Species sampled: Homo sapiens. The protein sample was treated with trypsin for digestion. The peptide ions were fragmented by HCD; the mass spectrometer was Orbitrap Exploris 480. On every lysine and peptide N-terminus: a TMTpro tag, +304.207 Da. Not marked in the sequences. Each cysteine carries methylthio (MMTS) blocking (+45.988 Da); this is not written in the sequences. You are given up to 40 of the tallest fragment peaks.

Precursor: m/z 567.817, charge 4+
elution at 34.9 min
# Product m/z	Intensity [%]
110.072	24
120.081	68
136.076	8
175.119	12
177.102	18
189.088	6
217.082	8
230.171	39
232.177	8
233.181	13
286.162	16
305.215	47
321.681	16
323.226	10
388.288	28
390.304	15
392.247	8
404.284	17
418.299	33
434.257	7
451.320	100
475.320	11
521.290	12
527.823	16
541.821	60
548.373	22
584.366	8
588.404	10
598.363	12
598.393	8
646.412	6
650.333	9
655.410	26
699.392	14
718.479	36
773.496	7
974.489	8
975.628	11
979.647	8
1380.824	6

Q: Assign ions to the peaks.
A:
- y1 +K, 451.320
- y2 +F, 598.393
- y3 +G, 655.410
- b1 +S, 392.247
- b2 +E, 521.290
- b3 +E, 650.333
- b4++ +K, 541.821
- b5++ +I, 598.363
- b7++ +SD, 699.392
- internal SE-CO, 189.088
- internal SE, 217.082
- immonium F, 120.081
- whole tag, 305.215

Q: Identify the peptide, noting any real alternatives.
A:
1) SEEKISDSEGFK	99%

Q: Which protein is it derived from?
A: Splicing factor, proline- and glutamine-rich (SFPQ, P23246), residues 268 to 279.

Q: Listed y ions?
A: y1, y2 and y3.

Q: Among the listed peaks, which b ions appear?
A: b1, b2, b3, b4, b5 and b7.

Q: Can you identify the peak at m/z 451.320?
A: The signal at m/z 451.320 corresponds to y1, namely the last residue (K), charge 1+.